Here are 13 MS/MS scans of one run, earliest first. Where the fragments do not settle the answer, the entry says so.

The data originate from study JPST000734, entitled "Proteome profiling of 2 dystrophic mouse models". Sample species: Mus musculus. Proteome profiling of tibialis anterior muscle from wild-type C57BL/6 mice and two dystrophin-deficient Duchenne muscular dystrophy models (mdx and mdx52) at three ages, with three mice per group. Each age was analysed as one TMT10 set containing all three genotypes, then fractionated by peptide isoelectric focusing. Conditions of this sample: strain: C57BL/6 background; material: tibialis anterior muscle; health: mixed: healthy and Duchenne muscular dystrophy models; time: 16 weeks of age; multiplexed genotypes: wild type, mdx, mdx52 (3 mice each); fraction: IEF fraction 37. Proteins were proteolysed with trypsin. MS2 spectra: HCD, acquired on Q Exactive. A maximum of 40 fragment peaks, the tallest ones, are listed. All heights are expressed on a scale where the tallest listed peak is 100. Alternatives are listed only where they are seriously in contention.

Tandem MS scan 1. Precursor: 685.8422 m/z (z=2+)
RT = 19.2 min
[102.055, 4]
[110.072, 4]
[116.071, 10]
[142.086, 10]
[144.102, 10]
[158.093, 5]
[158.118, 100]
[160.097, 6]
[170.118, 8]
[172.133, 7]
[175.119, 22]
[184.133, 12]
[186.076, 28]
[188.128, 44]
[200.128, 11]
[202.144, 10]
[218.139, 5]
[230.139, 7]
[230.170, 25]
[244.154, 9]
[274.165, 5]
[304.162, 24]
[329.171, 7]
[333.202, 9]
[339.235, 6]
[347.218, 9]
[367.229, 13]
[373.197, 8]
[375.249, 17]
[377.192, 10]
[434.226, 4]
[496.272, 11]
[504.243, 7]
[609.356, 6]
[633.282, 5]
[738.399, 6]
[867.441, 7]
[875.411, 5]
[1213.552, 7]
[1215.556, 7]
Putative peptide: [TMT6plex]-HELEEAEER
Estimated confidence: very strong, 99%
Calculated monoisotopic mass: 1369.6677 Da; Precursor error: +1.6 ppm; Precursor neutral mass: 1369.670 Da; Order not fixed by the main ion series: A6-E7
Identified fragments:
[102.055, 4] = imm E
[110.072, 4] = imm H
[116.071, 10] = n/a
[142.086, 10] = n/a
[144.102, 10] = n/a
[158.093, 5] = y1-NH3
[158.118, 100] = n/a
[160.097, 6] = n/a
[170.118, 8] = n/a
[172.133, 7] = n/a
[175.119, 22] = y1
[184.133, 12] = n/a
[186.076, 28] = n/a
[188.128, 44] = n/a
[200.128, 11] = n/a
[202.144, 10] = n/a
[218.139, 5] = n/a
[230.139, 7] = n/a
[230.170, 25] = cleaved tag
[244.154, 9] = n/a
[274.165, 5] = n/a
[304.162, 24] = y2
[329.171, 7] = n/a
[333.202, 9] = n/a
[339.235, 6] = a1
[347.218, 9] = n/a
[367.229, 13] = b1
[373.197, 8] = n/a
[375.249, 17] = n/a
[377.192, 10] = n/a
[434.226, 4] = b5(2+)
[496.272, 11] = b2
[504.243, 7] = y4
[609.356, 6] = b3
[633.282, 5] = y5
[738.399, 6] = b4
[867.441, 7] = b5
[875.411, 5] = y7
[1213.552, 7] = n/a
[1215.556, 7] = n/a

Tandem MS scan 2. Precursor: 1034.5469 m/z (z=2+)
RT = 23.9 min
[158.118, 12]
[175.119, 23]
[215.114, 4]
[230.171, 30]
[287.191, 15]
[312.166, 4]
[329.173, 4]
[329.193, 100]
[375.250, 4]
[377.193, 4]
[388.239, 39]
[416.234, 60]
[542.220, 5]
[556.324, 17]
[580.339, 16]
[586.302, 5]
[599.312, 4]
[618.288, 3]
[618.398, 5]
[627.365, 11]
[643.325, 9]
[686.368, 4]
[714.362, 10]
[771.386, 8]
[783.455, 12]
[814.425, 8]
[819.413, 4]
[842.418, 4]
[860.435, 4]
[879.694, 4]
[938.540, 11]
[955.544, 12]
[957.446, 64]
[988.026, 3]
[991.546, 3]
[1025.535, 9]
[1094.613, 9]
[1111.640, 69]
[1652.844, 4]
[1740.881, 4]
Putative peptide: [TMT6plex]-GEP[Oxidation]GGAGADGVPGK[TMT6plex]DGPR
Estimated confidence: moderate, 75%
Other possibilities: something else (very weak, 25%)
Precursor neutral mass: 2067.079 Da
Identified fragments:
[158.118, 12] = n/a
[175.119, 23] = y1
[215.114, 4] = n/a
[230.171, 30] = cleaved tag
[287.191, 15] = b1
[312.166, 4] = y3-NH3
[329.173, 4] = n/a
[329.193, 100] = y3
[375.250, 4] = n/a
[377.193, 4] = n/a
[388.239, 39] = a2
[416.234, 60] = b2
[542.220, 5] = n/a
[556.324, 17] = y9(2+)
[580.339, 16] = n/a
[586.302, 5] = b4
[599.312, 4] = n/a
[618.288, 3] = n/a
[618.398, 5] = n/a
[627.365, 11] = internal PGK[TMT6plex]D
[643.325, 9] = b5
[686.368, 4] = a6
[714.362, 10] = b6
[771.386, 8] = b7
[783.455, 12] = n/a
[814.425, 8] = a8
[819.413, 4] = n/a
[842.418, 4] = b8
[860.435, 4] = n/a
[879.694, 4] = n/a
[938.540, 11] = n/a
[955.544, 12] = y7
[957.446, 64] = b9
[988.026, 3] = n/a
[991.546, 3] = n/a
[1025.535, 9] = prec-H2O(2+)
[1094.613, 9] = y9-NH3
[1111.640, 69] = y9
[1652.844, 4] = y16
[1740.881, 4] = n/a

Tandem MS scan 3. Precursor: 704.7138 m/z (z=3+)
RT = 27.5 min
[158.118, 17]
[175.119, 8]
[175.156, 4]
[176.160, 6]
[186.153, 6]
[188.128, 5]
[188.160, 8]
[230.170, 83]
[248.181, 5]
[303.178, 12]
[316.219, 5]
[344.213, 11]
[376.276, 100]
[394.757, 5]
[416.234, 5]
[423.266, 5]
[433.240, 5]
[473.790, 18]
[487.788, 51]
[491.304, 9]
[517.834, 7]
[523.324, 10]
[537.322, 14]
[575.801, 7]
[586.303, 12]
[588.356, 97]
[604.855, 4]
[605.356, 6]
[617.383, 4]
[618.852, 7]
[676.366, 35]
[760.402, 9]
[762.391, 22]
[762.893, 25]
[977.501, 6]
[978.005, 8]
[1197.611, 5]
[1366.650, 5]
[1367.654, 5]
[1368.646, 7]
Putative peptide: [TMT6plex]-NSK[TMT6plex]GEVYDGDPDK[TMT6plex] picked at isotope +1
Estimated confidence: very strong, 99%
Calculated monoisotopic mass: 2110.1151 Da; Precursor neutral mass: 2111.120 Da (M+1 peak); Order not fixed by the main ion series: S2-K3, G9-D10
Identified fragments:
[158.118, 17] = n/a
[175.119, 8] = n/a
[175.156, 4] = n/a
[176.160, 6] = n/a
[186.153, 6] = n/a
[188.128, 5] = n/a
[188.160, 8] = n/a
[230.170, 83] = cleaved tag
[248.181, 5] = n/a
[303.178, 12] = n/a
[316.219, 5] = a1
[344.213, 11] = b1
[376.276, 100] = y1
[394.757, 5] = b3(2+)
[416.234, 5] = n/a
[423.266, 5] = b4(2+)
[433.240, 5] = n/a
[473.790, 18] = n/a
[487.788, 51] = b5(2+)
[491.304, 9] = y2
[517.834, 7] = n/a
[523.324, 10] = n/a
[537.322, 14] = b6(2+)
[575.801, 7] = n/a
[586.303, 12] = n/a
[588.356, 97] = y3
[604.855, 4] = n/a
[605.356, 6] = n/a
[617.383, 4] = n/a
[618.852, 7] = b7(2+)
[676.366, 35] = b8(2+)
[760.402, 9] = y5
[762.391, 22] = b10(2+)
[762.893, 25] = b10(2+)+i
[977.501, 6] = n/a
[978.005, 8] = n/a
[1197.611, 5] = n/a
[1366.650, 5] = n/a
[1367.654, 5] = n/a
[1368.646, 7] = n/a

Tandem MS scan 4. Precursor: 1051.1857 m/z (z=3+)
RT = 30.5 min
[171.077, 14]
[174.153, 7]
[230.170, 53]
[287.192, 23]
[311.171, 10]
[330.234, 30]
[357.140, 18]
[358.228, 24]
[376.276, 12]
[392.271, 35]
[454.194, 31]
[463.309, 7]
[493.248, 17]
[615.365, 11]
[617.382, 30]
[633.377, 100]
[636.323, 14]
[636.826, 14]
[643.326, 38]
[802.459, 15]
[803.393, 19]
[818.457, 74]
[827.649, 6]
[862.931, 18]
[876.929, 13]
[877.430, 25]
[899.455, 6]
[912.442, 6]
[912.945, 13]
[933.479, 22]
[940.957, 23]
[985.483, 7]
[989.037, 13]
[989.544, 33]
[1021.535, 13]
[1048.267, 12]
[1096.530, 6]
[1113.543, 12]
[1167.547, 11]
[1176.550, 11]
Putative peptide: [TMT6plex]-GAP[Oxidation]GDRGEAGPP[Oxidation]GPAGFAGP[Oxidation]P[Oxidation]GADGQP[Oxidation]GAK[TMT6plex]
Estimated confidence: very weak, 35%
Other possibilities: something else (moderate, 65%)
Precursor neutral mass: 3150.535 Da
Identified fragments:
[171.077, 14] = n/a
[174.153, 7] = n/a
[230.170, 53] = cleaved tag
[287.192, 23] = b1
[311.171, 10] = n/a
[330.234, 30] = a2
[357.140, 18] = internal AP[Oxidation]GD
[358.228, 24] = b2
[376.276, 12] = y1
[392.271, 35] = n/a
[454.194, 31] = n/a
[463.309, 7] = n/a
[493.248, 17] = b8(2+)
[615.365, 11] = n/a
[617.382, 30] = y4
[633.377, 100] = n/a
[636.323, 14] = y11(2+)
[636.826, 14] = y11(2+)+i
[643.326, 38] = b5
[802.459, 15] = y6
[803.393, 19] = b16(2+)
[818.457, 74] = n/a
[827.649, 6] = n/a
[862.931, 18] = n/a
[876.929, 13] = b17(2+)
[877.430, 25] = y17-H2O(2+)
[899.455, 6] = n/a
[912.442, 6] = b18(2+)
[912.945, 13] = b18(2+)+i
[933.479, 22] = n/a
[940.957, 23] = b19(2+)
[985.483, 7] = b8
[989.037, 13] = n/a
[989.544, 33] = n/a
[1021.535, 13] = n/a
[1048.267, 12] = n/a
[1096.530, 6] = b10-NH3
[1113.543, 12] = b10
[1167.547, 11] = n/a
[1176.550, 11] = n/a

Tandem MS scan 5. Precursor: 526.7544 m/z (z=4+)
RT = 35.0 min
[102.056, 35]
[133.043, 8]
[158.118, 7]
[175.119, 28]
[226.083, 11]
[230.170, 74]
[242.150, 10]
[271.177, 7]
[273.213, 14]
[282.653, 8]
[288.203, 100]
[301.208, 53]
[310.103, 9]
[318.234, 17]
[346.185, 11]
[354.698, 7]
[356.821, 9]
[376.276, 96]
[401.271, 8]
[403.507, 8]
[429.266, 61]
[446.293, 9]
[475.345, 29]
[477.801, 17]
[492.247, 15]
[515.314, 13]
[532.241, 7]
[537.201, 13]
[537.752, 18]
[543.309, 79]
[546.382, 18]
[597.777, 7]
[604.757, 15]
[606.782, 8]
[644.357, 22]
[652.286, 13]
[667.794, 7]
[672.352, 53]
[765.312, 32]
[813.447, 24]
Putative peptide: [TMT6plex]-AQNEVGSDAC[Carbamidomethyl]VC[Carbamidomethyl]AVK[TMT6plex] plus a calcium ion in place of two protons (+37.947 Da), site not determined
Estimated confidence: strong, 90%
Precursor neutral mass: 2102.988 Da
Identified fragments:
[102.056, 35] = imm E
[133.043, 8] = imm C(cam)
[158.118, 7] = n/a
[175.119, 28] = n/a
[226.083, 11] = n/a
[230.170, 74] = cleaved tag
[242.150, 10] = n/a
[271.177, 7] = n/a
[273.213, 14] = a1
[282.653, 8] = n/a
[288.203, 100] = n/a
[301.208, 53] = b1
[310.103, 9] = n/a
[318.234, 17] = n/a
[346.185, 11] = n/a
[354.698, 7] = n/a
[356.821, 9] = n/a
[376.276, 96] = y1
[401.271, 8] = a2
[403.507, 8] = n/a
[429.266, 61] = b2
[446.293, 9] = n/a
[475.345, 29] = y2
[477.801, 17] = n/a
[492.247, 15] = n/a
[515.314, 13] = a3
[532.241, 7] = n/a
[537.201, 13] = n/a
[537.752, 18] = n/a
[543.309, 79] = b3
[546.382, 18] = y3
[597.777, 7] = n/a
[604.757, 15] = n/a
[606.782, 8] = n/a
[644.357, 22] = a4
[652.286, 13] = n/a
[667.794, 7] = n/a
[672.352, 53] = b4
[765.312, 32] = n/a
[813.447, 24] = n/a

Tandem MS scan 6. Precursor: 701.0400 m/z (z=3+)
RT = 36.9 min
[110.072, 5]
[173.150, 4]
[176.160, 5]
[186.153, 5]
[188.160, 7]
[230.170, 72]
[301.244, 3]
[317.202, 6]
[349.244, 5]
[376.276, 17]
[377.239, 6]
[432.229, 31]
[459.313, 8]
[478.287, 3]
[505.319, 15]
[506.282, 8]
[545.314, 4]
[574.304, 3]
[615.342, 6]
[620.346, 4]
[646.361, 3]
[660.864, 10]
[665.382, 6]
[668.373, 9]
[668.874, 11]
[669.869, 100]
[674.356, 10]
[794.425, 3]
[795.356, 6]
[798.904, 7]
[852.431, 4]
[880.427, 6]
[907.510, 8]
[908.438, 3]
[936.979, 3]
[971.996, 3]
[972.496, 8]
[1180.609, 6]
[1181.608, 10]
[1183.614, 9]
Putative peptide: [TMT6plex]-FEC[Carbamidomethyl]EISK[TMT6plex]EN[Deamidated]EK[TMT6plex]
Estimated confidence: very strong, 99%
Calculated monoisotopic mass: 2100.1018 Da; Precursor error: -1.7 ppm; Precursor neutral mass: 2100.098 Da; Order not fixed by the main ion series: C3-E4, S6-E8
Identified fragments:
[110.072, 5] = n/a
[173.150, 4] = n/a
[176.160, 5] = n/a
[186.153, 5] = n/a
[188.160, 7] = n/a
[230.170, 72] = cleaved tag
[301.244, 3] = n/a
[317.202, 6] = n/a
[349.244, 5] = a1
[376.276, 17] = y1
[377.239, 6] = b1
[432.229, 31] = n/a
[459.313, 8] = n/a
[478.287, 3] = a2
[505.319, 15] = y2
[506.282, 8] = b2
[545.314, 4] = y5-NH3(2+)
[574.304, 3] = n/a
[615.342, 6] = n/a
[620.346, 4] = y3
[646.361, 3] = n/a
[660.864, 10] = n/a
[665.382, 6] = n/a
[668.373, 9] = n/a
[668.874, 11] = n/a
[669.869, 100] = n/a
[674.356, 10] = n/a
[794.425, 3] = n/a
[795.356, 6] = b4
[798.904, 7] = b9(2+)
[852.431, 4] = n/a
[880.427, 6] = n/a
[907.510, 8] = n/a
[908.438, 3] = b5
[936.979, 3] = n/a
[971.996, 3] = n/a
[972.496, 8] = n/a
[1180.609, 6] = n/a
[1181.608, 10] = n/a
[1183.614, 9] = n/a

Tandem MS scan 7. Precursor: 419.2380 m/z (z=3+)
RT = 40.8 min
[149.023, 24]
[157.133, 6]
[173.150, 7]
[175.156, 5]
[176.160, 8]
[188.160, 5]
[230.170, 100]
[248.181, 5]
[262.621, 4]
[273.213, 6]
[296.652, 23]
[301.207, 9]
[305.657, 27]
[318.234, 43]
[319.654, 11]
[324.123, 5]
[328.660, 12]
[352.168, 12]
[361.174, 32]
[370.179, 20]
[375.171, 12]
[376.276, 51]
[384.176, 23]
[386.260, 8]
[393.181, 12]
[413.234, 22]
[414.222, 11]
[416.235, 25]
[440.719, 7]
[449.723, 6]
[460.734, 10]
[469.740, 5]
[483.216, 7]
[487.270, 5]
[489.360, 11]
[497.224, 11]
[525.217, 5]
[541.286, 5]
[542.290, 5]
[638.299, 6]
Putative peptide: [TMT6plex]-ADAIEIK[TMT6plex] plus a calcium ion in place of two protons (+37.947 Da), site not determined
Estimated confidence: strong, 90%
Precursor neutral mass: 1254.692 Da
Identified fragments:
[149.023, 24] = n/a
[157.133, 6] = n/a
[173.150, 7] = n/a
[175.156, 5] = n/a
[176.160, 8] = n/a
[188.160, 5] = n/a
[230.170, 100] = cleaved tag
[248.181, 5] = n/a
[262.621, 4] = n/a
[273.213, 6] = a1
[296.652, 23] = n/a
[301.207, 9] = b1
[305.657, 27] = n/a
[318.234, 43] = n/a
[319.654, 11] = n/a
[324.123, 5] = n/a
[328.660, 12] = n/a
[352.168, 12] = n/a
[361.174, 32] = n/a
[370.179, 20] = n/a
[375.171, 12] = n/a
[376.276, 51] = y1
[384.176, 23] = n/a
[386.260, 8] = n/a
[393.181, 12] = n/a
[413.234, 22] = prec-H2O(3+)
[414.222, 11] = n/a
[416.235, 25] = b2
[440.719, 7] = n/a
[449.723, 6] = n/a
[460.734, 10] = n/a
[469.740, 5] = y6-NH3(2+)
[483.216, 7] = n/a
[487.270, 5] = b3
[489.360, 11] = y2
[497.224, 11] = n/a
[525.217, 5] = n/a
[541.286, 5] = n/a
[542.290, 5] = n/a
[638.299, 6] = n/a

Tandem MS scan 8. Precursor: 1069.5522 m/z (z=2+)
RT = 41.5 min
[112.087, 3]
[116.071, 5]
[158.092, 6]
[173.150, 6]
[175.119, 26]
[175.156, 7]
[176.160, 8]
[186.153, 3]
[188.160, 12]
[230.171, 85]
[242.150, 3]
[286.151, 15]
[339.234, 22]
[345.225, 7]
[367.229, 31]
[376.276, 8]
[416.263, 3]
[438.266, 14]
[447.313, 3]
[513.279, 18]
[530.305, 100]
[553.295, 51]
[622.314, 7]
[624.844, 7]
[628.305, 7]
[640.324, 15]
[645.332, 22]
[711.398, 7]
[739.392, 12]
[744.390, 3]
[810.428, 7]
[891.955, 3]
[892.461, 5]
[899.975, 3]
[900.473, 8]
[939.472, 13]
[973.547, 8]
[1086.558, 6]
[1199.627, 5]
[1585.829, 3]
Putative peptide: [TMT6plex]-HADSVAELGE[Methyl]QIDNLQR
Estimated confidence: strong, 85%
Other possibilities: something else (very weak, 15%)
Calculated monoisotopic mass: 2137.0966 Da; Precursor error: -3.2 ppm; Precursor neutral mass: 2137.090 Da; Order not fixed by the main ion series: G9-I12, L15-Q16
Identified fragments:
[112.087, 3] = imm R-NH3
[116.071, 5] = n/a
[158.092, 6] = y1-NH3
[173.150, 6] = n/a
[175.119, 26] = y1
[175.156, 7] = n/a
[176.160, 8] = n/a
[186.153, 3] = n/a
[188.160, 12] = n/a
[230.171, 85] = cleaved tag
[242.150, 3] = internal QI
[286.151, 15] = y2-NH3
[339.234, 22] = a1
[345.225, 7] = n/a
[367.229, 31] = b1
[376.276, 8] = n/a
[416.263, 3] = y3
[438.266, 14] = b2
[447.313, 3] = n/a
[513.279, 18] = y4-NH3
[530.305, 100] = y4
[553.295, 51] = b3
[622.314, 7] = b4-H2O
[624.844, 7] = n/a
[628.305, 7] = y5-NH3
[640.324, 15] = b4
[645.332, 22] = y5
[711.398, 7] = a5
[739.392, 12] = b5
[744.390, 3] = n/a
[810.428, 7] = b6
[891.955, 3] = n/a
[892.461, 5] = n/a
[899.975, 3] = n/a
[900.473, 8] = n/a
[939.472, 13] = b7
[973.547, 8] = n/a
[1086.558, 6] = y9
[1199.627, 5] = y10
[1585.829, 3] = y14

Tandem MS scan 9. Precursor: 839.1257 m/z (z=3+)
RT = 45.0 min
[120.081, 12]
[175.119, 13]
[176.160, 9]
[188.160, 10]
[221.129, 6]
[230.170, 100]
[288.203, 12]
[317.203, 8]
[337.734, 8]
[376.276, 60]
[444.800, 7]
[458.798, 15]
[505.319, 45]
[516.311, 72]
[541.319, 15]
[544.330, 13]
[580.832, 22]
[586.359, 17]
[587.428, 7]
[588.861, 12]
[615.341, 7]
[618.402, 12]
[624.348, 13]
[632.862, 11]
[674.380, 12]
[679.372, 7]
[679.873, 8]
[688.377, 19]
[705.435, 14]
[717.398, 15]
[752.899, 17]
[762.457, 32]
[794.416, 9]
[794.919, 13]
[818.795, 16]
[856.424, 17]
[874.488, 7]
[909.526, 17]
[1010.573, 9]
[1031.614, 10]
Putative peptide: [TMT6plex]-K[TMT6plex]SLEDESQETFGSLEK[TMT6plex] picked at isotope +1
Estimated confidence: very strong, 99%
Calculated monoisotopic mass: 2513.3469 Da; Precursor neutral mass: 2514.355 Da (M+1 peak); Order not fixed by the main ion series: L3-E4
Identified fragments:
[120.081, 12] = imm F
[175.119, 13] = n/a
[176.160, 9] = n/a
[188.160, 10] = n/a
[221.129, 6] = n/a
[230.170, 100] = cleaved tag
[288.203, 12] = n/a
[317.203, 8] = n/a
[337.734, 8] = b2(2+)
[376.276, 60] = y1
[444.800, 7] = n/a
[458.798, 15] = b4(2+)
[505.319, 45] = y2
[516.311, 72] = b5(2+)
[541.319, 15] = n/a
[544.330, 13] = n/a
[580.832, 22] = b6(2+)
[586.359, 17] = n/a
[587.428, 7] = b1
[588.861, 12] = n/a
[615.341, 7] = b7-H2O(2+)
[618.402, 12] = y3
[624.348, 13] = b7(2+)
[632.862, 11] = n/a
[674.380, 12] = n/a
[679.372, 7] = b8-H2O(2+)
[679.873, 8] = b8-H2O(2+)+i
[688.377, 19] = b8(2+)
[705.435, 14] = y4
[717.398, 15] = n/a
[752.899, 17] = b9(2+)
[762.457, 32] = y5
[794.416, 9] = b10-H2O(2+)
[794.919, 13] = b10-H2O(2+)+i
[818.795, 16] = n/a
[856.424, 17] = n/a
[874.488, 7] = n/a
[909.526, 17] = y6
[1010.573, 9] = y7
[1031.614, 10] = b5

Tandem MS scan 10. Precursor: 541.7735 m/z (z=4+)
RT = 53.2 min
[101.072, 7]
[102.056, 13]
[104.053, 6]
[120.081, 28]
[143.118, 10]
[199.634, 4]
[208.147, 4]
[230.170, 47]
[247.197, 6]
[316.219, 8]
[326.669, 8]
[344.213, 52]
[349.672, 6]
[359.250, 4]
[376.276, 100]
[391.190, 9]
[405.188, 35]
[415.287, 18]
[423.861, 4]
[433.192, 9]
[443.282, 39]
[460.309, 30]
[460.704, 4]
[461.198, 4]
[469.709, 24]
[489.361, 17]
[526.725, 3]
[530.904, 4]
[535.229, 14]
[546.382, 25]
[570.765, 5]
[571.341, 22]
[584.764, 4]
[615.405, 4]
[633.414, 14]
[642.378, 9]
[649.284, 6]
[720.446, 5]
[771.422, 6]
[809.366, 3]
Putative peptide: [TMT6plex]-NVQAEEMVEFSSGLK[TMT6plex] plus a calcium ion in place of two protons (+37.947 Da), site not determined
Estimated confidence: strong, 90%
Precursor neutral mass: 2163.065 Da
Identified fragments:
[101.072, 7] = imm Q
[102.056, 13] = imm E
[104.053, 6] = imm M
[120.081, 28] = imm F
[143.118, 10] = n/a
[199.634, 4] = n/a
[208.147, 4] = n/a
[230.170, 47] = cleaved tag
[247.197, 6] = n/a
[316.219, 8] = a1
[326.669, 8] = n/a
[344.213, 52] = b1
[349.672, 6] = n/a
[359.250, 4] = y1-NH3
[376.276, 100] = y1
[391.190, 9] = n/a
[405.188, 35] = n/a
[415.287, 18] = a2
[423.861, 4] = n/a
[433.192, 9] = n/a
[443.282, 39] = b2
[460.309, 30] = n/a
[460.704, 4] = n/a
[461.198, 4] = n/a
[469.709, 24] = n/a
[489.361, 17] = y2
[526.725, 3] = n/a
[530.904, 4] = n/a
[535.229, 14] = n/a
[546.382, 25] = y3
[570.765, 5] = n/a
[571.341, 22] = b3
[584.764, 4] = n/a
[615.405, 4] = y4-H2O
[633.414, 14] = y4
[642.378, 9] = b4
[649.284, 6] = n/a
[720.446, 5] = y5
[771.422, 6] = n/a
[809.366, 3] = b5

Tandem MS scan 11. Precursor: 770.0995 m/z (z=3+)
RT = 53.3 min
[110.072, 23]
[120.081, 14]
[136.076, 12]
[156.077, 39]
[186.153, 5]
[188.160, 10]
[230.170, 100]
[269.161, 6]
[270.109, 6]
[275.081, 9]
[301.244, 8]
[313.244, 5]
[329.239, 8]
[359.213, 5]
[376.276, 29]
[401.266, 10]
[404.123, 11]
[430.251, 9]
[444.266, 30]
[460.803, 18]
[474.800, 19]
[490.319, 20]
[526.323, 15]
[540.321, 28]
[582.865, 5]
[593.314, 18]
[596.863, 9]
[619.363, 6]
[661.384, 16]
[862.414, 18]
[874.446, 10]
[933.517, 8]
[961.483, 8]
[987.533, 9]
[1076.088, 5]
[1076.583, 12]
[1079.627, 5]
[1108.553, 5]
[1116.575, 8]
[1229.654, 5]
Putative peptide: [TMT6plex]-VDK[TMT6plex]FMIELD[Dehydrated]GTENK[TMT6plex]
Estimated confidence: moderate, 75%
Other possibilities: [TMT6plex]-VDK[TMT6plex]FMIELDGT[Dehydrated]ENK[TMT6plex] (very weak, 10%)
Too few site-determining ions to place the modification firmly.
Precursor neutral mass: 2307.277 Da
Identified fragments for the first candidate:
[110.072, 23] = n/a
[120.081, 14] = imm F
[136.076, 12] = n/a
[156.077, 39] = n/a
[186.153, 5] = n/a
[188.160, 10] = n/a
[230.170, 100] = cleaved tag
[269.161, 6] = n/a
[270.109, 6] = n/a
[275.081, 9] = n/a
[301.244, 8] = a1
[313.244, 5] = n/a
[329.239, 8] = b1
[359.213, 5] = n/a
[376.276, 29] = y1
[401.266, 10] = b3(2+)
[404.123, 11] = n/a
[430.251, 9] = n/a
[444.266, 30] = b2
[460.803, 18] = n/a
[474.800, 19] = b4(2+)
[490.319, 20] = y2
[526.323, 15] = n/a
[540.321, 28] = b5(2+)
[582.865, 5] = n/a
[593.314, 18] = n/a
[596.863, 9] = b6(2+)
[619.363, 6] = y3
[661.384, 16] = b7(2+)
[862.414, 18] = n/a
[874.446, 10] = y6
[933.517, 8] = n/a
[961.483, 8] = n/a
[987.533, 9] = y7
[1076.088, 5] = n/a
[1076.583, 12] = n/a
[1079.627, 5] = b5
[1108.553, 5] = n/a
[1116.575, 8] = y8
[1229.654, 5] = y9

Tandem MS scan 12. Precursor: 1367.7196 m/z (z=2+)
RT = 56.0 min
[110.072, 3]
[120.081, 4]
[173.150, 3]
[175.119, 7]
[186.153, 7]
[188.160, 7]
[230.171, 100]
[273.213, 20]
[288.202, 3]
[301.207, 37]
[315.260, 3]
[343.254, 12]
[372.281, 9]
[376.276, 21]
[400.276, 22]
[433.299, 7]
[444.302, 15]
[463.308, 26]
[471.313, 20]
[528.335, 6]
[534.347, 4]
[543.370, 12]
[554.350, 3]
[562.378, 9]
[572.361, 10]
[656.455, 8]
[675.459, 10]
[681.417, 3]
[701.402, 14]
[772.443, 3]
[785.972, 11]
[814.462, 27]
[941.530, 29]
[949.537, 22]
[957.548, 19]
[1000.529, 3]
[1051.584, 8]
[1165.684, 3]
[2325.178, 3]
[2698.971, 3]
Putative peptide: [TMT6plex]-AVATEANNSTFFSISSSDLVSK[TMT6plex] picked at isotope +1
Estimated confidence: strong, 95%
Calculated monoisotopic mass: 2732.4274 Da; Precursor neutral mass: 2733.425 Da (M+1 peak); Order not fixed by the main ion series: S9-I14, S15-D18
Identified fragments:
[110.072, 3] = n/a
[120.081, 4] = imm F
[173.150, 3] = n/a
[175.119, 7] = n/a
[186.153, 7] = n/a
[188.160, 7] = n/a
[230.171, 100] = cleaved tag
[273.213, 20] = a1
[288.202, 3] = n/a
[301.207, 37] = b1
[315.260, 3] = n/a
[343.254, 12] = n/a
[372.281, 9] = a2
[376.276, 21] = y1
[400.276, 22] = b2
[433.299, 7] = n/a
[444.302, 15] = n/a
[463.308, 26] = y2
[471.313, 20] = b3
[528.335, 6] = n/a
[534.347, 4] = n/a
[543.370, 12] = n/a
[554.350, 3] = b4-H2O
[562.378, 9] = y3
[572.361, 10] = b4
[656.455, 8] = n/a
[675.459, 10] = y4
[681.417, 3] = n/a
[701.402, 14] = b5
[772.443, 3] = b6
[785.972, 11] = n/a
[814.462, 27] = n/a
[941.530, 29] = n/a
[949.537, 22] = n/a
[957.548, 19] = n/a
[1000.529, 3] = b8
[1051.584, 8] = y8
[1165.684, 3] = n/a
[2325.178, 3] = n/a
[2698.971, 3] = n/a

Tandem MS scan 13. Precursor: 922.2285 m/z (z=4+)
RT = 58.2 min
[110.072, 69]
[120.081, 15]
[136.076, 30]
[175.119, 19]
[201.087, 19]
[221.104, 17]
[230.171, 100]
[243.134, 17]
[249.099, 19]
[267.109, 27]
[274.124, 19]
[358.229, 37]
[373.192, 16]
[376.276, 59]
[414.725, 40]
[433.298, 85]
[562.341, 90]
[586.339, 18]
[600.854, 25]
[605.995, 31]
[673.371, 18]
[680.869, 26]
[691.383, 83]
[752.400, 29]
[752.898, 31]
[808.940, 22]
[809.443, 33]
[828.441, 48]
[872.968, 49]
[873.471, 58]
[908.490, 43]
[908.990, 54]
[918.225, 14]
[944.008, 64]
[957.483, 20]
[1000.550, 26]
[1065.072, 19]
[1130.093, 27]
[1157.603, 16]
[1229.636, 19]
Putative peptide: [TMT6plex]-QVEQEK[TMT6plex]C[Carbamidomethyl]E[Methyl]LQAALEEAEASLEHEEGK[TMT6plex]
Estimated confidence: weak, 45%
Other possibilities: [TMT6plex]-QVEQEK[TMT6plex]C[Carbamidomethyl]E[Methyl]IQAALEEAEASLEHEEGK[TMT6plex] (weak, 45%)
These differ only by I and L, which have the same mass.
Precursor neutral mass: 3684.885 Da
Identified fragments for the first candidate:
[110.072, 69] = imm H
[120.081, 15] = n/a
[136.076, 30] = n/a
[175.119, 19] = n/a
[201.087, 19] = internal EA
[221.104, 17] = n/a
[230.171, 100] = cleaved tag
[243.134, 17] = internal LE
[249.099, 19] = internal EH-H2O
[267.109, 27] = internal EH
[274.124, 19] = n/a
[358.229, 37] = b1
[373.192, 16] = n/a
[376.276, 59] = y1
[414.725, 40] = y5(2+)
[433.298, 85] = y2
[562.341, 90] = y3
[586.339, 18] = b3
[600.854, 25] = b6(2+)
[605.995, 31] = n/a
[673.371, 18] = y4-H2O
[680.869, 26] = b7(2+)
[691.383, 83] = y4
[752.400, 29] = b8(2+)
[752.898, 31] = b8(2+)+i
[808.940, 22] = b9(2+)
[809.443, 33] = b9(2+)+i
[828.441, 48] = y5
[872.968, 49] = b10(2+)
[873.471, 58] = b10(2+)+i
[908.490, 43] = b11(2+)
[908.990, 54] = b11(2+)+i
[918.225, 14] = n/a
[944.008, 64] = b12(2+)
[957.483, 20] = y6
[1000.550, 26] = b13(2+)
[1065.072, 19] = b14(2+)
[1130.093, 27] = n/a
[1157.603, 16] = y8
[1229.636, 19] = b17(2+)